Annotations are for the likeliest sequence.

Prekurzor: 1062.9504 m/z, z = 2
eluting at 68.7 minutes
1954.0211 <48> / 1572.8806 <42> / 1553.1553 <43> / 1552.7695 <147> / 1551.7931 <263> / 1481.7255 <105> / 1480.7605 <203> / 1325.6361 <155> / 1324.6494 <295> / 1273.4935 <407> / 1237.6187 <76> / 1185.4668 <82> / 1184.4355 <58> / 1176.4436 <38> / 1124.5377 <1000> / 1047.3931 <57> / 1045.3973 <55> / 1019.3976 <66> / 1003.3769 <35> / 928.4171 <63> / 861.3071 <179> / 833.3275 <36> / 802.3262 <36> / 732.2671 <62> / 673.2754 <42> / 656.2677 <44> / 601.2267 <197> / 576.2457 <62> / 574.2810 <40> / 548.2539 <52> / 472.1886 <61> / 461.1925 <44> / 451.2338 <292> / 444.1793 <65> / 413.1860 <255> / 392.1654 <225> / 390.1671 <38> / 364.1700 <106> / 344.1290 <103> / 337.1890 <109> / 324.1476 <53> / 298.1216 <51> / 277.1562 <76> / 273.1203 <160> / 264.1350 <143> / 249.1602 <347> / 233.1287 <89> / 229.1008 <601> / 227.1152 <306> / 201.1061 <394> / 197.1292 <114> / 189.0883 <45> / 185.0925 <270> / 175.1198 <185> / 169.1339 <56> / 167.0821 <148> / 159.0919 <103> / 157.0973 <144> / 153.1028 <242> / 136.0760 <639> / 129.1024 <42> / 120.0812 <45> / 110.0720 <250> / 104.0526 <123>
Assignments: 227.1152 -> y2+ +HA | 413.1860 -> y3+ +W | 673.2754 -> y5+ +ME | 802.3262 -> y6+ +E | 1045.3973 -> y8+ +DQ | 1176.4436 -> y9+ +M | 1273.4935 -> y10+ +P | 277.1562 -> b2+ +YL | 249.1602 -> a2+ | 344.1290 -> int PMD | 392.1654 -> int PMY | 472.1886 -> int PMDQ | 576.2457 -> int PSPMY | 601.2267 -> int PMDQE | 732.2671 -> int PMDQEM | 104.0526 -> immonium M | 110.0720 -> immonium H | 136.0760 -> immonium Y | 159.0919 -> immonium W
Shortlist:
  YLPSPMYPMDQEMEWHA 0.99
Error: +3.4 ppm
Explained intensity: 34%
Bonds covered: 8 of 16
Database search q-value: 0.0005
Observed mass: 2123.886 Da
Stretches of unproven order: Y1-L2, P3-Y7, D10-Q11, M13-E14, H16-A17
Another precursor seems to contribute: TSTGNIAGVSIPVFSGADFER [z=2] - 175.1198 -> y1+ | 189.0883 -> b2+ | 574.2810 -> b6+ | 928.4171 -> y8+ | 1124.5377 -> y10+ | 1237.6187 -> y11+ | 1324.6494 -> y12+

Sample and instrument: Conditions of this sample: material: cell pellet. Protease used: trypsin. MS used: Q Exactive.